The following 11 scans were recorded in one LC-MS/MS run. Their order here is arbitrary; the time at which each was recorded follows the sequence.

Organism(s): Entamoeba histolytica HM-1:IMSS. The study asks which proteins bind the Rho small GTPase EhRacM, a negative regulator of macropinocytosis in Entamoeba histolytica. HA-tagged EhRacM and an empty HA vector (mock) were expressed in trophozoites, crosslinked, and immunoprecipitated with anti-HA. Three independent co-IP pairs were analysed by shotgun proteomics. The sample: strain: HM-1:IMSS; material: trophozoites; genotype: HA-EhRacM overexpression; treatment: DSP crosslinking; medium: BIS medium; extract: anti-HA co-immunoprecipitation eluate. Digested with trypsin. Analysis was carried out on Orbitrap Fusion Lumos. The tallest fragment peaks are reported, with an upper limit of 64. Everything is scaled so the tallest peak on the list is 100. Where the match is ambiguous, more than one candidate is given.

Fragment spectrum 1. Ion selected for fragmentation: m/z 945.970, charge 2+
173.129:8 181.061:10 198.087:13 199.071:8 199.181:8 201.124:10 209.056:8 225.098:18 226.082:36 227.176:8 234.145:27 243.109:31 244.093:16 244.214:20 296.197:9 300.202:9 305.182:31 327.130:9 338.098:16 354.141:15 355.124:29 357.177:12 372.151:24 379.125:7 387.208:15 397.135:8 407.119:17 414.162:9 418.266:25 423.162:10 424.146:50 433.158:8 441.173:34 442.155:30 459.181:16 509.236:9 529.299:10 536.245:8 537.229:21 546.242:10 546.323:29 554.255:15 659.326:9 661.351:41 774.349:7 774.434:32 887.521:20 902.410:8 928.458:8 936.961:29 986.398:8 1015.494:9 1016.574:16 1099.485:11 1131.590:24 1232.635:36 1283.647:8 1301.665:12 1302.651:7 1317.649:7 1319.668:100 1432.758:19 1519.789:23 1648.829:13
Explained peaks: 1319.67 (y12), 661.35 (y6), 226.08 (b2-NH3), 1232.64 (y11), 441.17 (b4-H2O), 774.43 (y7), 243.11 (b2), 305.18 (y3), 442.16 (b4-NH3), 546.32 (y5), 355.12 (b3-NH3), 936.96 (precursor-H2O++), 234.15 (y2), 418.27 (y4), 372.15 (b3), 1131.59 (y10), 1519.79 (y14), 887.52 (y8), 1432.76 (y13), 225.10 (b2-H2O), 459.18 (b4), 244.09 (int. NE), 354.14 (b3-H2O), 554.26 (b5-H2O), 1648.83 (y15), 1301.67 (y12-H2O), 357.18 (int. IDQ), 1099.49 (b10-H2O), 529.30 (y5-NH3), 201.12 (int. SI), 199.18 (int. II-CO), 433.16 (int. STDE), 227.18 (int. II), 986.40 (b9-H2O), 173.13 (int. SI-CO), 1302.65 (y12-NH3)
Assignment: QNESISTDEIIDQLASK
Chance of being right: 0.99
Close rivals: nothing close
Retention time: 72.3 min

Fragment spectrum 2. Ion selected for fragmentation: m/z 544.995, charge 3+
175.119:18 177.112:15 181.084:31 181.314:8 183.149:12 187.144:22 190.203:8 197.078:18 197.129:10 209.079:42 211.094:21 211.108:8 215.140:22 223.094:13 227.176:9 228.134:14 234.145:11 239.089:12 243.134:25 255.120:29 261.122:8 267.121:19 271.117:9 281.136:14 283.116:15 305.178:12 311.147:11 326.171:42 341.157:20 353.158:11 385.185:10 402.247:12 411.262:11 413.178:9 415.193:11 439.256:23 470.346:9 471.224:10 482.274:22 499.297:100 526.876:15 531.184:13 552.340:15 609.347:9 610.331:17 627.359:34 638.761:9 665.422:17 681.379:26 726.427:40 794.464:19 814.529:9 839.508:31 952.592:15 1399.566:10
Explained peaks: 499.30 (y4), 326.17 (int. PLD), 726.43 (y6), 627.36 (y5), 839.51 (y7), 681.38 (b6), 243.13 (b2), 439.26 (int. PLDL), 215.14 (a2), 482.27 (y4-NH3), 794.46 (b7), 175.12 (y1), 610.33 (y5-NH3), 665.42 (int. PLDLLL), 552.34 (int. PLDLL), 952.59 (y8), 402.25 (y3)
Assignment: IEPLDLLLVQPVQR
Chance of being right: 0.99
Close rivals: nothing close
Retention time: 86.2 min

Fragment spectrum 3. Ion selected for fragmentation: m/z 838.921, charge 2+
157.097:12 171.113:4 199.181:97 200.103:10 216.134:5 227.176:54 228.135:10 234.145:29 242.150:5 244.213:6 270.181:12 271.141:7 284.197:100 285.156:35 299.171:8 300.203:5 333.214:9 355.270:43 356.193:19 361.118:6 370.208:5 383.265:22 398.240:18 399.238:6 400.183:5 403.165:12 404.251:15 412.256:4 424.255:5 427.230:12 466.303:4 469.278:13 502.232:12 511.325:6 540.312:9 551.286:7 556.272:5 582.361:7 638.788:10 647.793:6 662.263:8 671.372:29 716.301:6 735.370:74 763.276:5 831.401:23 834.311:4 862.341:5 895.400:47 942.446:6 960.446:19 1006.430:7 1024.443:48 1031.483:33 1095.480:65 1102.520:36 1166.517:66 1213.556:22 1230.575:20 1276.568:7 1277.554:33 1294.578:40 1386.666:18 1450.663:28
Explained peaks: 284.20 (b3), 199.18 (a2), 735.37 (y7), 1166.52 (y11), 1095.48 (y10), 227.18 (b2), 1024.44 (y9), 895.40 (y8), 355.27 (a4), 1294.58 (y12), 1102.52 (y11-CH4SO), 285.16 (int. GVQ), 1031.48 (y10-CH4SO), 1277.55 (y12-NH3), 671.37 (y7-CH4SO), 234.15 (y2), 1450.66 (y14), 831.40 (y8-CH4SO), 383.27 (b4), 1230.58 (y12-CH4SO), 356.19 (int. GVQA), 960.45 (y9-CH4SO), 1386.67 (y14-CH4SO), 398.24 (int. IGVQ), 404.25 (y4), 403.17 (int. PSM[+15.9949]A), 502.23 (int. PSM[+15.9949]AV), 157.10 (int. GV), 270.18 (int. IGV), 200.10 (int. QA), 638.79 (y12-H2O++), 228.14 (int. VQ), 333.21 (y3), 299.17 (int. VQA), 1276.57 (y12-H2O), 582.36 (b6), 1006.43 (y9-H2O), 551.29 (y5), 271.14 (int. QAA), 361.12 (int. AEC[+57.0215]), 647.79 (y12++), 511.33 (b5), 370.21 (int. VQAA), 400.18 (int. QAAE), 216.13 (y2-H2O), 171.11 (int. IG)
Assignment: IIGVQAAEC[+57.0215]PSM[+15.9949]AVSK
Chance of being right: 0.99
Close rivals: nothing close
Retention time: 49.3 min

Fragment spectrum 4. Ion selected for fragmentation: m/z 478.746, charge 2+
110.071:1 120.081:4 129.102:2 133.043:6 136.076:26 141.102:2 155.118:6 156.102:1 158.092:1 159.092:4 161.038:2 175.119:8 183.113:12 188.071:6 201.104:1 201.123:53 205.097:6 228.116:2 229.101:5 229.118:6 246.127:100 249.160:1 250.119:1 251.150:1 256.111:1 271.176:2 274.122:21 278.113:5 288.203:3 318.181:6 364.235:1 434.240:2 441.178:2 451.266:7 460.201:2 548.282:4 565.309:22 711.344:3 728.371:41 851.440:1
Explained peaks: 201.12 (a2), 728.37 (y5), 136.08 (immonium Y), 565.31 (y4), 175.12 (y1), 451.27 (y3), 229.12 (b2), 278.11 (int. YN), 548.28 (y4-NH3), 288.20 (y2), 711.34 (y5-NH3), 441.18 (int. YNY), 434.24 (y3-NH3), 271.18 (y2-NH3), 250.12 (int. YN-CO), 158.09 (y1-NH3)
Assignment: DLYNYLR
Chance of being right: 0.99
Close rivals: nothing close
Retention time: 62.6 min

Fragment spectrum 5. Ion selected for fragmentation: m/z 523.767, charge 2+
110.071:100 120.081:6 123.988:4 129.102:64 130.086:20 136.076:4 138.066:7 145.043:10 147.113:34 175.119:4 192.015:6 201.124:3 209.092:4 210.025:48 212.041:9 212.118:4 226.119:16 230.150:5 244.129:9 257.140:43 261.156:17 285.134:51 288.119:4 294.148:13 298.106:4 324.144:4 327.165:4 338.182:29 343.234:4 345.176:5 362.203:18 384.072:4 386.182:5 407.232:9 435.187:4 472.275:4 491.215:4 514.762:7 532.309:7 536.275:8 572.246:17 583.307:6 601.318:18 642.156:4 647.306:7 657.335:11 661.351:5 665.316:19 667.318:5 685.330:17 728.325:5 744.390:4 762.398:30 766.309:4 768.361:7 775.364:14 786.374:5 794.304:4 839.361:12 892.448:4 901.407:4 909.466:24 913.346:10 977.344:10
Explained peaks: 110.07 (immonium H), 129.10 (y1-H2O), 285.13 (b2), 257.14 (a2), 147.11 (y1), 762.40 (y7), 909.47 (y8), 130.09 (y1-NH3), 362.20 (y3), 685.33 (b6), 572.25 (b5), 261.16 (y2), 657.34 (a6), 244.13 (y2-NH3), 768.36 (b7-H2O), 532.31 (y5), 514.76 (precursor-H2O++), 120.08 (immonium F), 667.32 (b6-H2O), 345.18 (y3-NH3), 786.37 (b7), 661.35 (y6), 386.18 (b3), 744.39 (y7-H2O), 435.19 (int. FTEG), 288.12 (int. TEG), 892.45 (y8-NH3)
Assignment: HFTEGITNK
Chance of being right: 0.99
Close rivals: nothing close
Retention time: 28.0 min

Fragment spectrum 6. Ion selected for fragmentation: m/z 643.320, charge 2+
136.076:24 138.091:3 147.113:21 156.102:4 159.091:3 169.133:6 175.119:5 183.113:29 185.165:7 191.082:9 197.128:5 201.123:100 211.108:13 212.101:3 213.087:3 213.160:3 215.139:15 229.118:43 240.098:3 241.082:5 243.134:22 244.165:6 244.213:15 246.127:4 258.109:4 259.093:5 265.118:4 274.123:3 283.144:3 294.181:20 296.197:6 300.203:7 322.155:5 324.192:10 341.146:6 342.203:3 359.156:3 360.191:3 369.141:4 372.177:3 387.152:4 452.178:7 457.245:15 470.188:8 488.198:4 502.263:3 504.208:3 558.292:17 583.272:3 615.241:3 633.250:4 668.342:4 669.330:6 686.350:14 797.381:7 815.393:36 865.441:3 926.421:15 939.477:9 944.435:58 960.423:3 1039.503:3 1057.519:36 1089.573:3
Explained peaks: 201.12 (a2), 944.44 (y7), 229.12 (b2), 815.39 (y6), 1057.52 (y8), 136.08 (immonium Y), 243.13 (int. IE), 147.11 (y1), 294.18 (y2), 558.29 (y4), 457.25 (y3), 215.14 (int. IE-CO), 926.42 (y7-H2O), 686.35 (y5), 211.11 (b2-H2O), 324.19 (b3-H2O), 185.17 (int. VI-CO), 797.38 (y6-H2O), 341.15 (int. EQT-H2O), 669.33 (y5-NH3), 241.08 (int. EE-H2O), 259.09 (int. EE), 258.11 (int. EQ), 387.15 (int. EEQ), 369.14 (int. EEQ-H2O), 488.20 (int. EEQT), 265.12 (int. TY), 668.34 (y5-H2O), 372.18 (int. IEE), 342.20 (b3), 213.16 (int. VI), 240.10 (int. EQ-H2O), 1039.50 (y8-H2O), 359.16 (int. EQT)
Assignment: EVIEEQTYFK
Chance of being right: 0.99
Close rivals: nothing close
Retention time: 53.8 min

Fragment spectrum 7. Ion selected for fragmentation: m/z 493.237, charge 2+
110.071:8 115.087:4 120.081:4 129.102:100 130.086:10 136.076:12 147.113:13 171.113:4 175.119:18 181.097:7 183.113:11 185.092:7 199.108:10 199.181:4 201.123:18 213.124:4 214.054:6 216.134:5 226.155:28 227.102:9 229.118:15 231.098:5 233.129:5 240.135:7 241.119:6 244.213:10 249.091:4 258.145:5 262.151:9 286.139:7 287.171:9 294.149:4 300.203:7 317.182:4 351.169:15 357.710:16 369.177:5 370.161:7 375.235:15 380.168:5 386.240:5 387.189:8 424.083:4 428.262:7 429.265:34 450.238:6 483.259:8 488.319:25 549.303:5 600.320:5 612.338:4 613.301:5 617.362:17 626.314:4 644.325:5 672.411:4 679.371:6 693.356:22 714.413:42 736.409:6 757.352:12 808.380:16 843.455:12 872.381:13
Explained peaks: 129.10 (y1-H2O), 693.36 (y7-CH4SO), 201.12 (a2), 808.38 (y8-CH4SO), 229.12 (b2), 351.17 (y3), 872.38 (y8), 147.11 (y1), 757.35 (y7), 136.08 (immonium Y), 130.09 (y1-NH3), 287.17 (y3-CH4SO), 286.14 (b3), 450.24 (y4), 386.24 (y4-CH4SO), 258.15 (a3), 549.30 (y5-CH4SO), 613.30 (y5), 294.15 (y2)
Assignment: LDGSYVGM[+15.9949]K
Chance of being right: 0.99
Close rivals: nothing close
Retention time: 31.0 min

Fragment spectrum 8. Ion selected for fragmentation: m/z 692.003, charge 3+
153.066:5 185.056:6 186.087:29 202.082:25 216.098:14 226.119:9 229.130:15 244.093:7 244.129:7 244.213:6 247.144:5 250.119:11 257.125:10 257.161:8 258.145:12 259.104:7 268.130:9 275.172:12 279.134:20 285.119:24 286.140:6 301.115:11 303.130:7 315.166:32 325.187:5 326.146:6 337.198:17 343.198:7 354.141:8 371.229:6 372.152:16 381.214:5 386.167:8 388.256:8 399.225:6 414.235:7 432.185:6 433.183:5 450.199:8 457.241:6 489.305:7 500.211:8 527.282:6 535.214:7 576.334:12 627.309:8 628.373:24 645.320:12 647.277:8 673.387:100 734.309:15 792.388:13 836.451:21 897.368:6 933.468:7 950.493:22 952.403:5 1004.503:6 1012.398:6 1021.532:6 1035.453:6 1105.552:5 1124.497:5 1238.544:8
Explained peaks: 673.39 (y6), 186.09 (int. AN), 202.08 (int. NS), 285.12 (int. NST-H2O), 950.49 (y8), 836.45 (y7), 337.20 (y6++), 792.39 (b7), 275.17 (y2), 576.33 (y5), 645.32 (b6), 258.15 (y2-NH3), 268.13 (int. PST-H2O), 226.12 (b2-H2O), 1238.54 (b11), 257.16 (y2-H2O), 627.31 (b6-H2O), 388.26 (y3), 450.20 (int. NSTF), 244.13 (b2), 343.20 (b3), 933.47 (y8-NH3), 303.13 (int. NST), 489.31 (y4), 1035.45 (b9-H2O), 527.28 (int. PSTIQ), 1021.53 (y9), 286.14 (int. PST), 371.23 (y3-NH3), 399.23 (int. PSTI), 457.24 (b4), 1004.50 (y9-NH3), 1124.50 (b10), 1105.55 (y10-NH3), 325.19 (b3-H2O)
Assignment: DKVNSTFC[+57.0215]TANYPSTIQK
Chance of being right: 0.99
Close rivals: nothing close
Retention time: 48.8 min

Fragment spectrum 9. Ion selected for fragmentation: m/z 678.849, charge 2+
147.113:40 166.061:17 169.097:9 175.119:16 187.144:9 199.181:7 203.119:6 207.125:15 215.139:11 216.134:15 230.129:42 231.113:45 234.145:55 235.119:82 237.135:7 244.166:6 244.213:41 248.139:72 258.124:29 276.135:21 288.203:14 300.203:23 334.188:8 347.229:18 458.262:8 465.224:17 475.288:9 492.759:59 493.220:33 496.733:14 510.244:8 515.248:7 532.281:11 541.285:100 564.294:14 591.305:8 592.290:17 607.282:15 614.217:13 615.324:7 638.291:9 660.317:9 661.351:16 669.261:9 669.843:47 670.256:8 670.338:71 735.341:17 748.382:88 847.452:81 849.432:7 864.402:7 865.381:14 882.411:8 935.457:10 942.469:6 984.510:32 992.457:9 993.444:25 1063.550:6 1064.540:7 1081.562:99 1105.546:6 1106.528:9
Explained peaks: 541.29 (y10++), 1081.56 (y10), 748.38 (y7), 235.12 (int. PH), 847.45 (y8), 248.14 (a2), 670.34 (precursor-NH3++), 492.76 (y9++), 234.15 (y2), 669.84 (precursor-H2O++), 147.11 (y1), 493.22 (b4-NH3), 984.51 (y9), 258.12 (b2-H2O), 993.44 (b9-NH3), 276.14 (b2), 347.23 (y3), 592.29 (b5-NH3), 661.35 (y6), 207.13 (int. PH-CO), 607.28 (int. PHVSGE), 216.13 (y2-H2O), 496.73 (b9-H2O++), 865.38 (b8-NH3), 532.28 (y10-H2O++), 475.29 (y4), 992.46 (b9-H2O), 1106.53 (b10-NH3), 334.19 (int. PHV), 591.31 (b5-H2O), 882.41 (b8), 458.26 (y4-NH3), 510.24 (b4), 864.40 (b8-H2O), 237.14 (int. HV), 1064.54 (y10-NH3), 1063.55 (y10-H2O), 1105.55 (b10-H2O)
Assignment: QFPHVSGEQLSK
Chance of being right: 0.99
Close rivals: nothing close
Retention time: 42.6 min

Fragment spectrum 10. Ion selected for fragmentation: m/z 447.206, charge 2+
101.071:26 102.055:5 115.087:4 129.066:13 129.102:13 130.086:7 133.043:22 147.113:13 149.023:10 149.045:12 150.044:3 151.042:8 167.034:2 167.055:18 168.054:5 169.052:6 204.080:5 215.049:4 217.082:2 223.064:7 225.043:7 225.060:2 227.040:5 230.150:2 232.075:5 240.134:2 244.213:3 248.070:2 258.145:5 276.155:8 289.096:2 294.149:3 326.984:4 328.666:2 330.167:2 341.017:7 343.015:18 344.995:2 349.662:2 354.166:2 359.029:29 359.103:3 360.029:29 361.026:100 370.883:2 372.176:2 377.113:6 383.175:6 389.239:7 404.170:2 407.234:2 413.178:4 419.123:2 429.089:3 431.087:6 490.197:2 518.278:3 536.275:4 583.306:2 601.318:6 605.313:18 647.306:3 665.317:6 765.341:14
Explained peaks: 101.07 (a2), 133.04 (immonium C(cam)), 605.31 (y5), 765.34 (y6), 147.11 (y1), 129.07 (b2), 129.10 (y1-H2O), 276.16 (y2), 130.09 (y1-NH3), 389.24 (y3), 383.18 (y6++), 377.11 (int. C[+57.0215]SE), 258.15 (y2-H2O), 102.06 (immonium E), 359.10 (int. C[+57.0215]SE-H2O), 518.28 (y4), 490.20 (int. C[+57.0215]SEI), 289.10 (b3), 354.17 (int. EIE-H2O), 372.18 (int. EIE), 330.17 (int. SEI)
Assignment: GAC[+57.0215]SEIEK
Chance of being right: 0.99
Close rivals: nothing close
Retention time: 21.1 min

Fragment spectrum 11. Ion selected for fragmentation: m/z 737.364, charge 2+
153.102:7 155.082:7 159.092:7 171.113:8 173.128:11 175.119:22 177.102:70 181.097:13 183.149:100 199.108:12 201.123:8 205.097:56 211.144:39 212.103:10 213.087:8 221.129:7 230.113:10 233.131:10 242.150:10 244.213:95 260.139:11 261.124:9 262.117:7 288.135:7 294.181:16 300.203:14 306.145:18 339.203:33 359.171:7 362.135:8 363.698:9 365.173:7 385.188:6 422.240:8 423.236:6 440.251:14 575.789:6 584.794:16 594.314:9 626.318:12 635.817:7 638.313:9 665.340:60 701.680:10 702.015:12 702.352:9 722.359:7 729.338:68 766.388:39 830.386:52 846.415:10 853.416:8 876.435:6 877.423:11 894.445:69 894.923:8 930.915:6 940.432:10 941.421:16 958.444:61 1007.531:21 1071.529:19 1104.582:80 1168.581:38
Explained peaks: 1104.58 (y9-CH4SO), 177.10 (a2), 894.45 (y7-CH4SO), 729.34 (y5), 958.44 (y7), 665.34 (y5-CH4SO), 205.10 (b2), 830.39 (y6), 766.39 (y6-CH4SO), 1168.58 (y9), 339.20 (int. PIQ), 175.12 (y1), 1007.53 (y8-CH4SO), 1071.53 (y8), 306.15 (b3), 584.79 (y9++), 941.42 (y7-NH3), 440.25 (int. TPIQ), 940.43 (y7-H2O), 288.14 (b3-H2O), 575.79 (y9-H2O++), 385.19 (b4-H2O)
Assignment: GFTPIQTPYFM[+15.9949]R
Chance of being right: 0.99
Close rivals: nothing close
Retention time: 66.7 min